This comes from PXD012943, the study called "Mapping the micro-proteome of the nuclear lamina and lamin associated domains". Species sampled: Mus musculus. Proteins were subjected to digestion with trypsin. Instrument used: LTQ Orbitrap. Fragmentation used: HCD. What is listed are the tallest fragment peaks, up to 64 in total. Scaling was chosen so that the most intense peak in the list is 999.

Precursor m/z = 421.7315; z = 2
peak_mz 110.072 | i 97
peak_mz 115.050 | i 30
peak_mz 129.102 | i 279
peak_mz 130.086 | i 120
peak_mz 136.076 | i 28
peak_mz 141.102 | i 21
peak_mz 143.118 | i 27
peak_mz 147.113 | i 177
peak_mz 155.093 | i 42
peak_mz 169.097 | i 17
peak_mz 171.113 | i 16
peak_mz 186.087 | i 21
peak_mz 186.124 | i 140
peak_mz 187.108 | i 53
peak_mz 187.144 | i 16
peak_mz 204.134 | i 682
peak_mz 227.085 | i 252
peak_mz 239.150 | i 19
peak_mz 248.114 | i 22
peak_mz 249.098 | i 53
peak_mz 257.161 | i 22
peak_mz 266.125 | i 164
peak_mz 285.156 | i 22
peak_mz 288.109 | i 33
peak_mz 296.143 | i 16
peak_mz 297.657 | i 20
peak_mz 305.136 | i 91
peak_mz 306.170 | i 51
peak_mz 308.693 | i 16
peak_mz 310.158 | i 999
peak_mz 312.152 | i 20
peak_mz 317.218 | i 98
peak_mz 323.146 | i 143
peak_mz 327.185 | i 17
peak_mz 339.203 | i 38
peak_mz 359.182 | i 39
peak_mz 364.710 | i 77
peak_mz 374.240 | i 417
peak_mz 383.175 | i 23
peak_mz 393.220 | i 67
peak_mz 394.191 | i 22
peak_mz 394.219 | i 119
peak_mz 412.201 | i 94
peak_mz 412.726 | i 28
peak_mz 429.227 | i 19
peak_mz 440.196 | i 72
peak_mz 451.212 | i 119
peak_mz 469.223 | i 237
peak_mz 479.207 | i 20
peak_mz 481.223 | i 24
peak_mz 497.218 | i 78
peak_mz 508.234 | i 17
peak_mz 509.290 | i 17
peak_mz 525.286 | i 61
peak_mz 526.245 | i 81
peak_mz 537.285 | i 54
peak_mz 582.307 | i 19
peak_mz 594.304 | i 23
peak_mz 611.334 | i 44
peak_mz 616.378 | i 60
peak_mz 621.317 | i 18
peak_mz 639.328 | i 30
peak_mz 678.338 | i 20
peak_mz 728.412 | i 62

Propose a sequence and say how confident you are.
GGK(+226.08)GLGK (strong)

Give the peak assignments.
y2 (204.134) | y4 (374.240) | y1-18 (129.102) | b3 (469.223) | y1 (147.113) | y2-18 (186.124) | y1-17 (130.086) | b3-18 (451.212) | y3 (317.218) | GK(+226.08) internal (412.201) | b4 (526.245) | y5(2+) (364.710) | y6(2+) (393.220) | y5 (728.412) | K(+226.08)GL internal (525.286) | y2-17 (187.108) | a5 (611.334) | b5 (639.328) | b2 (115.050) | parent-18(2+) (412.726) | GL-28 internal (143.118) | b6-18 (678.338) | GK(+226.08)GL internal (582.307) | b5-18 (621.317) | b4-18 (508.234) | GL internal (171.113)